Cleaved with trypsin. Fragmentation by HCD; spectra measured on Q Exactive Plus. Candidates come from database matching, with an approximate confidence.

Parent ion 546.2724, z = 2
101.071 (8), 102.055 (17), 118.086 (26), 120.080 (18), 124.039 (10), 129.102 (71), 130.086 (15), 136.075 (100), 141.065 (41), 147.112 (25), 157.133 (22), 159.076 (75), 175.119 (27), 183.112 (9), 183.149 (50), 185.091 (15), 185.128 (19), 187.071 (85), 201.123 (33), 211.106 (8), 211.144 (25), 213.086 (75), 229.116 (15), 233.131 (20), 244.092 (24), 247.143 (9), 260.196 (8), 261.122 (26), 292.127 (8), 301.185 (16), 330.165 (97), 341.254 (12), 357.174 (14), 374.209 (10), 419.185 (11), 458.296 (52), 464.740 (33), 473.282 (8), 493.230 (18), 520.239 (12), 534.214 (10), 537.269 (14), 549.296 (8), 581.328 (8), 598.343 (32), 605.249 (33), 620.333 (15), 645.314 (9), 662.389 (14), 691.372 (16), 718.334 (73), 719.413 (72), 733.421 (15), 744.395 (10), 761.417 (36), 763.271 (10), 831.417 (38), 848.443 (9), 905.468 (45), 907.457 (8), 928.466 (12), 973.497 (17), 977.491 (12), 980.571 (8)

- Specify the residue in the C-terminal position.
  K = lysine.

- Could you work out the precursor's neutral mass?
  Result 1090.530 Da; calc: (m/z − 1.00728) × 2.

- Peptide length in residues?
  It has 11 residues.

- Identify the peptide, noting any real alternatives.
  {"GEGEGGFPTIK": "99%"}

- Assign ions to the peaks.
  b2 = 187.071, a2 = 159.076, y7 = 719.413, y1-H2O = 129.102, y4 = 458.296, y9 = 905.468, y8-NH3 = 831.417, y1 = 147.112, b3 = 244.092, immonium F = 120.080, immonium E = 102.055, y1-NH3 = 130.086, y6 = 662.389, prec-H2O^2+ = 537.269, y8 = 848.443, y2 = 260.196

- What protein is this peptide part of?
  THAP4-like heme-binding domain-containing protein (AXG93_3507s1290, A0A176VF91), residues 67 to 77.

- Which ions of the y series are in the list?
  y1, y2, y4, y6, y7, y8 and y9.